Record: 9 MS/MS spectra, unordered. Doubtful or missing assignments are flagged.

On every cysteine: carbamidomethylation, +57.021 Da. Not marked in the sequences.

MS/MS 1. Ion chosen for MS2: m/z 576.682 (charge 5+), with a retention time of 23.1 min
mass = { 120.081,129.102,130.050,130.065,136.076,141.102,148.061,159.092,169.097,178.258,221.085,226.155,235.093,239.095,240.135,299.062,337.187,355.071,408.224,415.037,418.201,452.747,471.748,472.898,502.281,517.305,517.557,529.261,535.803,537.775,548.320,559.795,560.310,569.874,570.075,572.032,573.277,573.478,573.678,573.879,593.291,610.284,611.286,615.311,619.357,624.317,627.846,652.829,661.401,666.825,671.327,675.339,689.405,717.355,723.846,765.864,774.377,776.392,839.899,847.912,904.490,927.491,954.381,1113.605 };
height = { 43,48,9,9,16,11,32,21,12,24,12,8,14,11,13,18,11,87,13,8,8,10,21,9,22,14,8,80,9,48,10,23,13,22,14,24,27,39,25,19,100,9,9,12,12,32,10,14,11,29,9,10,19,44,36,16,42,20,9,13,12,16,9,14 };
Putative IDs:
1. SSRGGVRGGQDQFNWEDVKTDKQRE [confident, 99%]
Intensity explained: 54%; Cleavages seen: 12 of 24
Ions assigned: 593.291: b12++, 529.261: b11++, 717.355: y11++, 120.081: imm. F, 774.377: y12++, 573.478: prec-NH3^5 isotope, 723.846: b14++, 624.317: y10++, 148.061: y1, 666.825: b13++, 573.277: prec-NH3^5, 573.678: prec-NH3^5 2nd isotope, 559.795: y9++, 502.281: y8++, 159.092: imm. W, 471.748: b10++, 776.392: y6, 573.879: prec-NH3^5 3rd isotope, 765.864: y12-NH3++, 847.912: y13++, 904.490: y7, 615.311: y10-H2O++, 675.339: y5, 452.747: y7++, 130.050: y1-H2O

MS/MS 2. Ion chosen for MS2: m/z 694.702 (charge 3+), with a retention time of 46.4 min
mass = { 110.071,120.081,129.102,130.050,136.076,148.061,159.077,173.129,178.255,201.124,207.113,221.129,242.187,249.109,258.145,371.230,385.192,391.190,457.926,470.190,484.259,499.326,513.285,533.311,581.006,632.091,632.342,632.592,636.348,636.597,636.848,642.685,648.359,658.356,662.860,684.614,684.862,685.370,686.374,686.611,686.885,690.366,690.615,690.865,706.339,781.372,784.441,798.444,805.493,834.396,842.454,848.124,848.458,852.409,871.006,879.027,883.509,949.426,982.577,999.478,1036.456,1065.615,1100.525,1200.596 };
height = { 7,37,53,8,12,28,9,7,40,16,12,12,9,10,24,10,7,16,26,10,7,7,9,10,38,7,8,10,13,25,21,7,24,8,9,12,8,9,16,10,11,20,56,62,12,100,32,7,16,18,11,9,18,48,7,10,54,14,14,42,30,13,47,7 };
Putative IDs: not identified

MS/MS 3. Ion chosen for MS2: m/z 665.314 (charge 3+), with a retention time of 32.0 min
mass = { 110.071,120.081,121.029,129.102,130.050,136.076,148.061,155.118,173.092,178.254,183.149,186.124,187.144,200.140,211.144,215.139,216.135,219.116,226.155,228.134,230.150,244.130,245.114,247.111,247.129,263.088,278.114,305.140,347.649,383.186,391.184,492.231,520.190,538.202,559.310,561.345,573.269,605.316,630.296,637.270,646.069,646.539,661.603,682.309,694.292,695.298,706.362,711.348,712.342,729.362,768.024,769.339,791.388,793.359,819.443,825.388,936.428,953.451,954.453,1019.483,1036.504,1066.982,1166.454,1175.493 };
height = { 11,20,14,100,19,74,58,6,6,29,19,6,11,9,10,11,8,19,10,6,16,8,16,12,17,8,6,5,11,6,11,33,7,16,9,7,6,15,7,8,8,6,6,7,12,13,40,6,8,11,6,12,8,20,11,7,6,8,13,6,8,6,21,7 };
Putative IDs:
1. SKDSTYSMSSTLTLTKDE [confident, 99%]
Intensity explained: 33%; Cleavages seen: 10 of 17
Ions assigned: 136.076: imm. Y, 148.061: y1, 706.362: y6, 492.231: y4, 130.050: y1-H2O, 605.316: y5, 769.339: b7, 391.184: y3, 819.443: y7, 216.135: b2, 263.088: y2, 682.309: b6, 1175.493: b11

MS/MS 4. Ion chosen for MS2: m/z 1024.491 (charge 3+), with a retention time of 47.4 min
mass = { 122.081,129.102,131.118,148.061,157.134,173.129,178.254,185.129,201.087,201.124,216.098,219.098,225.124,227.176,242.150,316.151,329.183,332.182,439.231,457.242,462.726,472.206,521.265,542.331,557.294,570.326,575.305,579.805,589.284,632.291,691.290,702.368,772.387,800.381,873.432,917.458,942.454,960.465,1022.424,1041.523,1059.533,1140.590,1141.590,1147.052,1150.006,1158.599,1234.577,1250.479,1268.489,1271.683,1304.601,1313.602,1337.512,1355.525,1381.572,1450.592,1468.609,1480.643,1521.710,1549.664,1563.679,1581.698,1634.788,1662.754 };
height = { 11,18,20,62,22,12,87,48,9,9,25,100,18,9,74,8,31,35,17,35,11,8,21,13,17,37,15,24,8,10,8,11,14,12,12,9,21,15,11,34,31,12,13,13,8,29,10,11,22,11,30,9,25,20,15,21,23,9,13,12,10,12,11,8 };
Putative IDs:
1. LQSQISDTSVVLSMDNSRSLDM(ox)DSIIAE picked at isotope +1 [possible, 60%]
2. LQSQISDTSVVLSM(ox)DNSRSLDMDSIIAE picked at isotope +1 [unlikely, 35%]
Ions assigned under the best match: 219.098: y2, 242.150: b2, 148.061: y1, 185.129: internal IA, 570.326: b5, 332.182: y3, 457.242: b4, 1041.523: b10-H2O, 329.183: b3, 1059.533: b10, 1304.601: b24-H2O++, 1158.599: b11, 216.098: internal QS, 157.134: internal IA-CO, 942.454: b9-H2O, 225.124: b2-NH3, 439.231: b4-H2O, 960.465: b9, 772.387: b7, 1141.590: b11-H2O isotope, 542.331: a5, 173.129: internal IS-CO, 1140.590: b11-H2O, 873.432: b8, 1581.698: y14, 1271.683: b12, 227.176: internal II, 201.087: y2-H2O, 1313.602: b24++, 201.124: internal IS, 316.151: internal ISD

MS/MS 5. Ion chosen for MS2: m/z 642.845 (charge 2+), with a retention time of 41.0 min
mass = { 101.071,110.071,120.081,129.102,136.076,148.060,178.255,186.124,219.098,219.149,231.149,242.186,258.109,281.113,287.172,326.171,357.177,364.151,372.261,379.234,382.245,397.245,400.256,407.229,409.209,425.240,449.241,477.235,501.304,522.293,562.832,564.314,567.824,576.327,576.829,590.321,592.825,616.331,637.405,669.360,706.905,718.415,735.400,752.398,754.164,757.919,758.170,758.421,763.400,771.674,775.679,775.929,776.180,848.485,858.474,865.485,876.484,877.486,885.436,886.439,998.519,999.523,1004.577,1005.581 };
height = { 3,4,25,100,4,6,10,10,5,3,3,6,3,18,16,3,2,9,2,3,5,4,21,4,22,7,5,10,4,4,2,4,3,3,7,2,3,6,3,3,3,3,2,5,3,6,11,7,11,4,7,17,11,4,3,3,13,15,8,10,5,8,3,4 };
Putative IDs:
1. TGKITDFIKFD [confident, 99%]
Intensity explained: 38%; Cleavages seen: 8 of 10
Ions assigned: 120.081: imm. F, 409.209: y3, 400.256: b4, 281.113: y2, 287.172: b3, 876.484: b8, 763.400: b7, 477.235: internal ITDF, 364.151: internal TDF, 885.436: y7, 616.331: b6, 382.245: b4-H2O, 998.519: y8, 848.485: a8, 501.304: b5, 522.293: y4, 669.360: y5, 858.474: b8-H2O, 1004.577: b9, 576.327: b10++, 735.400: a7, 372.261: a4

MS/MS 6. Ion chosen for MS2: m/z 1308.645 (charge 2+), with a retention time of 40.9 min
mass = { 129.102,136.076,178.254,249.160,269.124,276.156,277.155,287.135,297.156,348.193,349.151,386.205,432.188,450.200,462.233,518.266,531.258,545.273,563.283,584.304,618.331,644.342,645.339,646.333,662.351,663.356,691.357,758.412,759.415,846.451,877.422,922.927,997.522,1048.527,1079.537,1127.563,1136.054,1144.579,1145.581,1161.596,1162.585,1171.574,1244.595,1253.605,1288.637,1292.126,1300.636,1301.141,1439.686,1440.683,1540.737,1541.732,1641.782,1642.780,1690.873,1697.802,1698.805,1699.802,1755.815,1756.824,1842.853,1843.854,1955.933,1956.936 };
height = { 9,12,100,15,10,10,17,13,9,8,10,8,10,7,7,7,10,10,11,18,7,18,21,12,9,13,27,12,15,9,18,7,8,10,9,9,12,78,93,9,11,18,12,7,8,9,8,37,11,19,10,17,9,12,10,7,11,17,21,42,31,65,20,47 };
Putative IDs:
1. LYANTVLSGGTTMYPGIADRMQKE [probable, 90%]
Intensity explained: 38%; Cleavages seen: 10 of 23
Ions assigned: 1145.581: y10 isotope, 1144.579: y10, 691.357: y5, 644.342: b6-H2O, 877.422: y7, 277.155: b2, 1699.802: y15 2nd isotope, 249.160: a2, 287.135: internal ANT, 758.412: b7-NH3, 136.076: imm. Y, 563.283: b5, 1698.805: y15 isotope, 349.151: internal YAN, 545.273: b5-H2O, 269.124: internal ANT-H2O, 276.156: y2, 662.351: b6, 1127.563: y10-NH3, 386.205: y3-H2O, 348.193: b3, 1697.802: y15, 450.200: internal YANT, 462.233: b4

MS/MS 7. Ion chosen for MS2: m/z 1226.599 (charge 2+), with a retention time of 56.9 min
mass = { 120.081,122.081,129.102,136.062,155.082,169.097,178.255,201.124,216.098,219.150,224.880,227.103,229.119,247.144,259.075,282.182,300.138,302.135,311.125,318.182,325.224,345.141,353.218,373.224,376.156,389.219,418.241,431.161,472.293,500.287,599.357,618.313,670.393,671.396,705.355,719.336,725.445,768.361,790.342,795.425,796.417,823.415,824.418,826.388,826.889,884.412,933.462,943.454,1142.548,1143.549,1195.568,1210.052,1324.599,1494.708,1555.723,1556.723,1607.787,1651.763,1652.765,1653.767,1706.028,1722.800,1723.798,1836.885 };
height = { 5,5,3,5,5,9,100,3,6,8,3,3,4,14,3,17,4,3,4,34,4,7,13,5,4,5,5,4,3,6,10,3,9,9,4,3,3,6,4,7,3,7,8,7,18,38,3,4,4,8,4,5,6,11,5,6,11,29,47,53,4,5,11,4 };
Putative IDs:
1. FVAMPALAPPEVVMDPALAAQYE, carrying a sodium ion in place of a proton (+21.982 Da) at an undetermined site [possible, 40%]
2. anything else [possible, 60%]
Ions assigned: 1653.767: y15 2nd isotope, 1652.765: y15 isotope, 884.412: y8, 318.182: b3, 1651.763: y15, 282.182: internal PAL, 247.144: b2, 353.218: internal PALA, 219.150: a2, 120.081: imm. F, 1722.800: y16, 300.138: internal AMP

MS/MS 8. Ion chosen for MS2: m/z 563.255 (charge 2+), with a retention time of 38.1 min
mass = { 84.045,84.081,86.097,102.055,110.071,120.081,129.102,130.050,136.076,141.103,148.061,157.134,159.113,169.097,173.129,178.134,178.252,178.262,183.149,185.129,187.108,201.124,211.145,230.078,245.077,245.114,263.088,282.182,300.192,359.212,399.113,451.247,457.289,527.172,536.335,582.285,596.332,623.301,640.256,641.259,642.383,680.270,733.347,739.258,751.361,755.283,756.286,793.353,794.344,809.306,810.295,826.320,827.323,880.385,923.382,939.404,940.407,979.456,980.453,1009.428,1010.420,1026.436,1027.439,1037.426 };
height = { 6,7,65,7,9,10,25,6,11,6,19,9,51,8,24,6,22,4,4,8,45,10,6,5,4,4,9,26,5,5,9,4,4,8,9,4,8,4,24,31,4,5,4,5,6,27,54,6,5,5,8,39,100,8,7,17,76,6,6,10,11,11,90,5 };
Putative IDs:
1. VSLADLQNDE plus a sodium ion in place of a proton (+21.982 Da), site not determined [probable, 90%]
Ions assigned: 86.097: imm. L/I, 159.113: a2, 187.108: b2, 826.320: y7, 755.283: y6, 282.182: b3-H2O, 640.256: y5, 148.061: y1, 939.404: y8, 1026.436: y9, 399.113: y3, 527.172: y4, 169.097: b2-H2O, 102.055: imm. E, 84.045: imm. E-H2O, 130.050: y1-H2O, 300.192: b3

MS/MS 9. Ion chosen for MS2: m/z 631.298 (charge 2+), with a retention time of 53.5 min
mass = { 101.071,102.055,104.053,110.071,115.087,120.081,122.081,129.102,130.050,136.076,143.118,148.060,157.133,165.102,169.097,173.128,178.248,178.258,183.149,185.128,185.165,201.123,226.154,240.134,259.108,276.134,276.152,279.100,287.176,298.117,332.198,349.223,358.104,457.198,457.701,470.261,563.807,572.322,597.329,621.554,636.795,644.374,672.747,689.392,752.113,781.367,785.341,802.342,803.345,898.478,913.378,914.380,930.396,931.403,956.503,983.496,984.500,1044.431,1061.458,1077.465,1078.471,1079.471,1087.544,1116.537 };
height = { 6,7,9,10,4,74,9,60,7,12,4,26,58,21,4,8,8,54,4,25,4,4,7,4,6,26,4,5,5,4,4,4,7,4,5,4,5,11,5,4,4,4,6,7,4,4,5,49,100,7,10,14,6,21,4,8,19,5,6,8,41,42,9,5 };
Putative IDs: no peptide assigned

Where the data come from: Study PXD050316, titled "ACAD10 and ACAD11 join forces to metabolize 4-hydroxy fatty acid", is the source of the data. The specimen is from Homo sapiens. HA/SBP-tagged ACAD10 affinity-purified from HepG2 lysate with anti-HA or streptavidin beads; S-Trap digestion with trypsin/LysC; nano-LC reversed-phase C18 gradient; Orbitrap Fusion Lumos DDA with HCD, Orbitrap MS1/MS2; Proteome Discoverer Sequest search. How were the spectra acquired? On Orbitrap Fusion Lumos, using HCD.